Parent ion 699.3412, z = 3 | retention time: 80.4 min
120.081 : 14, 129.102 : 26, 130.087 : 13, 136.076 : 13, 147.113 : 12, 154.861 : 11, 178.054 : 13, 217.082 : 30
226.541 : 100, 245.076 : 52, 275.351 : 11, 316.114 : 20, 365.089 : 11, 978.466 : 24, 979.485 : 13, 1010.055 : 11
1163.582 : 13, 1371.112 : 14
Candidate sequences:
1) DEALEEFVGKPVDEIYDK | 0.90
Modifications: none | Calculated mass: 2094.9997 Da | Error: +1.0 ppm | Backbone bonds with an ion: 5 of 17 | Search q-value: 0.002 | Measured neutral mass: 2095.002 Da
Peak assignments:
- imm. F, 120.081
- y1-H2O, 129.102
- y1-NH3, 130.087
- imm. Y, 136.076
- y1, 147.113
- a2, 217.082
- b2, 245.076
- b3, 316.114
- y8, 978.466
- y10, 1163.582

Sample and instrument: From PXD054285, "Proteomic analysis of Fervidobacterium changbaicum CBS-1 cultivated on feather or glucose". The sample was taken from Fervidobacterium changbaicum. The sample: strain: CBS-1; genome: CP026721. Digestion enzyme: trypsin. The spectra were recorded on Orbitrap Exploris 480.